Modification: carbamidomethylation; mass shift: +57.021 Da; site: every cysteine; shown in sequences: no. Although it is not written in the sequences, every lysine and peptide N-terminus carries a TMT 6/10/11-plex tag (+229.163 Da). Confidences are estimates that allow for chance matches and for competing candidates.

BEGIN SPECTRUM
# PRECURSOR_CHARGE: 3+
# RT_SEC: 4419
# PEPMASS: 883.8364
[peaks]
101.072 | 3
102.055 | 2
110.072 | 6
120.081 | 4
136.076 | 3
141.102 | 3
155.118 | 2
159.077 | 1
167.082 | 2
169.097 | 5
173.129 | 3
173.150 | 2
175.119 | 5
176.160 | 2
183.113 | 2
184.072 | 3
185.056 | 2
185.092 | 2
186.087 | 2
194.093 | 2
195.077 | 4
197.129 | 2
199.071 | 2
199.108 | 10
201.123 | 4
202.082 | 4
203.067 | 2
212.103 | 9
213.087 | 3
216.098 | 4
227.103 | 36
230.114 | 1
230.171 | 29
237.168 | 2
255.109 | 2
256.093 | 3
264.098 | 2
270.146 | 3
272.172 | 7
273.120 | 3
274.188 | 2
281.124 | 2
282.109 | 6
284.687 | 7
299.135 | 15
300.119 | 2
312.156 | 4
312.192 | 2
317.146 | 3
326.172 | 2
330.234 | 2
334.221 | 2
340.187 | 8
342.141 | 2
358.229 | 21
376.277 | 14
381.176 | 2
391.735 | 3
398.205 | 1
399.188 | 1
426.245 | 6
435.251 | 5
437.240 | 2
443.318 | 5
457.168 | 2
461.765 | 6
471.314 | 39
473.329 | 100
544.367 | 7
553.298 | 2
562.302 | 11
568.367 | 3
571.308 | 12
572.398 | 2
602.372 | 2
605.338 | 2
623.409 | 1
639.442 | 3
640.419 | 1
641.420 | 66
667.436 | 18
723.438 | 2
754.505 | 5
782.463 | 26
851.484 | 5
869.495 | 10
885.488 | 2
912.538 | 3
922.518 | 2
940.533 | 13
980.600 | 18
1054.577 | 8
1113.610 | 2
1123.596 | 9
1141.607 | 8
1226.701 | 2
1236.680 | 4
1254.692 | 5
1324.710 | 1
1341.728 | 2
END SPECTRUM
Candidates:
1. QLPVDSANSLSQTVPEIPAPK [0.99]
Mods: only the fixed ones; Molecular formula: C112[13C]8H199N27[15N]2O37; Mass error: +3.1 ppm; Cleavages seen: 17 of 20; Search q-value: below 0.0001; Residues the ladder does not order: Q12-V14, P15-E16
Matched peaks: 376.277 -> y1, 473.329 -> y2, 237.168 -> y2++, 544.367 -> y3, 641.420 -> y4, 754.505 -> y5, 980.600 -> y7, 358.229 -> b1, 471.314 -> b2, 568.367 -> b3, 667.436 -> b4, 782.463 -> b5, 869.495 -> b6, 940.533 -> b7, 1054.577 -> b8, 1141.607 -> b9, 1254.692 -> b10, 1341.728 -> b11, 623.409 -> y4-H2O, 851.484 -> b6-H2O, 922.518 -> b7-H2O, 1123.596 -> b9-H2O, 1236.680 -> b10-H2O, 330.234 -> a1, 443.318 -> a2, 639.442 -> a4, 912.538 -> a7, 1113.610 -> a9, 1226.701 -> a10, 141.102 -> internal-PA-CO, 159.077 -> internal-SA, 169.097 -> internal-PA, 173.129 -> internal-SL-CO, 183.113 -> internal-SL-H2O, 184.072 -> internal-NS-H2O, 185.056 -> internal-DS-H2O, 186.087 -> internal-AN, 197.129 -> internal-PV, 199.108 -> internal-PE-CO, 201.123 -> internal-SL, 202.082 -> internal-NS, 203.067 -> internal-DS, 212.103 -> internal-QT-H2O, 216.098 -> internal-SQ, 227.103 -> internal-PE, 230.114 -> internal-QT, 255.109 -> internal-SAN-H2O, 273.120 -> internal-SAN, 299.135 -> internal-SQT-H2O, 312.156 -> internal-PVD, 317.146 -> internal-SQT, 326.172 -> internal-VPE, 340.187 -> internal-PEI, 399.188 -> internal-PVDS, 437.240 -> internal-PEIP, 101.072 -> immonium Q, 102.055 -> immonium E, 230.171 -> tag ion

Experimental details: The sample was prepared from Mus musculus. Sample details: material: skeletal muscle. The proteins were cleaved with trypsin. Spectra from Q Exactive HF.